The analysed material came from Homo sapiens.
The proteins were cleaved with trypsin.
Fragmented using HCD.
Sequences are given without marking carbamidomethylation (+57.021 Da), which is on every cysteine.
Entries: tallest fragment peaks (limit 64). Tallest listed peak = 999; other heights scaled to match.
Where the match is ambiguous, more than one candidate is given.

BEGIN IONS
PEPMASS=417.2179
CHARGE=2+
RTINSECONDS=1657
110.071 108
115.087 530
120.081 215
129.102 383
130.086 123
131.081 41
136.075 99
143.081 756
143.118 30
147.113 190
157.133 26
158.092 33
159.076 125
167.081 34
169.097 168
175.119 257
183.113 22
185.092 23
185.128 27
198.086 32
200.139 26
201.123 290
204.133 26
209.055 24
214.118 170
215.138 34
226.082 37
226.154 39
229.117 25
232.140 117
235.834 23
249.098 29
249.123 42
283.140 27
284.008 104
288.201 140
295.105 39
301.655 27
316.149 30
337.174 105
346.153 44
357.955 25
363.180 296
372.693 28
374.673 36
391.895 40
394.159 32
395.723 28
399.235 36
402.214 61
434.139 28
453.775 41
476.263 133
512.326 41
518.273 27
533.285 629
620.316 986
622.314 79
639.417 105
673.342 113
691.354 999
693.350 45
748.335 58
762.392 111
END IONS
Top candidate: AAASGIMGR
Reliability: confident, 99%
Modifications: none
Chemical formula: C33H60N12O11S
Monoisotopic mass: 832.4225 Da
Mass error: -1.5 ppm
Cleavages seen: 8 of 8
Protein: SLAIN motif-containing protein 1 (SLAIN1, Q8ND83)
Residues: 510-518
Species: Homo sapiens
Observed mass: 832.421 Da
Order not shown by the fragments: none
Annotation: y7 = 691.35; y6 = 620.32; b2 = 143.08; y5 = 533.29; a2 = 115.09; y3 = 363.18; y1 = 175.12; b3 = 214.12; y4 = 476.26; internal AS = 159.08; y2 = 232.14; y7-H2O = 673.34; y8 = 762.39; y7-H2O²⁺ = 337.17; y3-NH3 = 346.15; internal AS-CO = 131.08; y1-NH3 = 158.09; y8-H2O²⁺ = 372.69; b4-H2O = 283.14; y6-H2O²⁺ = 301.66